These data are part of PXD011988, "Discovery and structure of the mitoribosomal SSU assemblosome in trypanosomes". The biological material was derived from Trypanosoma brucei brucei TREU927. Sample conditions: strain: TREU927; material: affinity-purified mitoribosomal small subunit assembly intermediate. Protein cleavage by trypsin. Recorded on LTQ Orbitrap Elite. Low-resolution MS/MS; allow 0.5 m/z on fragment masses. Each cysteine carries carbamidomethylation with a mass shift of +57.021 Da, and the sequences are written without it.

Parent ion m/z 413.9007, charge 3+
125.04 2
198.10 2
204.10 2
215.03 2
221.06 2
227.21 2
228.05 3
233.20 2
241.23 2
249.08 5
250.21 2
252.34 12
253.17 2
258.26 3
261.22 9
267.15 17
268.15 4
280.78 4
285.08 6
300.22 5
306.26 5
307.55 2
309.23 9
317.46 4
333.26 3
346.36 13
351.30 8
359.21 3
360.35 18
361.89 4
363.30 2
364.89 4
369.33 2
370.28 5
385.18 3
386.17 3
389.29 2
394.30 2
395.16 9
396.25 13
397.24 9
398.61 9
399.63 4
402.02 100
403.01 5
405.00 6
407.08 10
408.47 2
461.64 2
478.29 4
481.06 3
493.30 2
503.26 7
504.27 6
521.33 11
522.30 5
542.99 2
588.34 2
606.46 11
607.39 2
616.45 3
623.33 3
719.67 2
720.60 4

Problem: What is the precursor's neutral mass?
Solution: 1238.680 Da, the result of (m/z minus 1.00728) times 3.

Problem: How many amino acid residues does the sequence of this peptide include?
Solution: 10 residues.

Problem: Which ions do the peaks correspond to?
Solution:
  306.26 y2+ +MR
  521.33 y4+ +NT
  261.22 y4++
  267.15 b2+ +EH
  493.30 b4+ +LL
  606.46 b5+ +L
  360.35 b6++ +L
  389.29 y3-H2O+
  522.30 y4+ iso1
  607.39 b5+ iso1

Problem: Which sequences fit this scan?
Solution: EHLLLLNTMR (prob. 99%)

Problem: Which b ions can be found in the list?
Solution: b2, b4, b5 and b6.

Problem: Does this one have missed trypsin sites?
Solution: Count: 0.

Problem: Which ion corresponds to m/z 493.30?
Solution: Peak m/z 493.30 -> b4+: the first 4 residues (EHLL), charge 1+.

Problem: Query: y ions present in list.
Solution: y2 and y4.